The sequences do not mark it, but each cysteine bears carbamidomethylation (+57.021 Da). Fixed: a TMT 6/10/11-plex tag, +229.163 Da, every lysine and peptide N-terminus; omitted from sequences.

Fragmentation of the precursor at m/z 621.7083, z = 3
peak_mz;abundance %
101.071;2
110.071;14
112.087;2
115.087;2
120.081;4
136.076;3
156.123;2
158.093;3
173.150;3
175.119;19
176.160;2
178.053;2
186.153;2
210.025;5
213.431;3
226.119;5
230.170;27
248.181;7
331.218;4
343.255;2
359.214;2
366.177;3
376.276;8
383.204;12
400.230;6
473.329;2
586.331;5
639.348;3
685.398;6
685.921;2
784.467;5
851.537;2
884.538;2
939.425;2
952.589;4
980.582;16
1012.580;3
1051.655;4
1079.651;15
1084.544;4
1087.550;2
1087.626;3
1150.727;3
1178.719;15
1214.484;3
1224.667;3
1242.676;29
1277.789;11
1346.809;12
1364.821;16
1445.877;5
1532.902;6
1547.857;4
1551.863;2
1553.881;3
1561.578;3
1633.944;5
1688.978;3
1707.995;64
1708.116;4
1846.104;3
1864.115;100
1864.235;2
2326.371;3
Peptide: TYKEVVVSVPQR (prob. 99%)
Modified residues: only the fixed ones; Formula: C79[13C]8H145N19[15N]2O23; Theoretical neutral mass: 1862.1031 Da; Bonds covered: 9 of 11; Observed mass: 1862.103 Da
Identified fragments: y1 +R 175.119 | y3 +PQ 400.230 | y5 +SV 586.331 | y6 +V 685.398 | y7 +V 784.467 | y9 +EV 1012.580 | y11 +YK 1532.902 | b1 +T 331.218 | b3 +YK 851.537 | b4 +E 980.582 | b5 +V 1079.651 | b6 +V 1178.719 | b7 +V 1277.789 | b8 +S 1364.821 | y1-NH3 158.093 | y3-NH3 383.204 | b8-H2O 1346.809 | b9-H2O 1445.877 | a4 952.589 | a5 1051.655 | a6 1150.727 | immonium Q 101.071 | immonium R-NH3 112.087 | immonium Y 136.076 | intact tag 230.170

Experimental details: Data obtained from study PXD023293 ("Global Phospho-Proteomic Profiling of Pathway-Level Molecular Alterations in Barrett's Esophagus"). This sample is of Homo sapiens origin. Recorded for this sample: material: esophageal biopsy; multiplexed: Barrett's esophagus, paired adjacent normal and non-Barrett's control biopsies. Digestion of the proteins employed trypsin. The experiment used Q Exactive HF-X as its mass spectrometer. Fragment peaks have been charge-reduced to 1+ wherever their charge could be determined.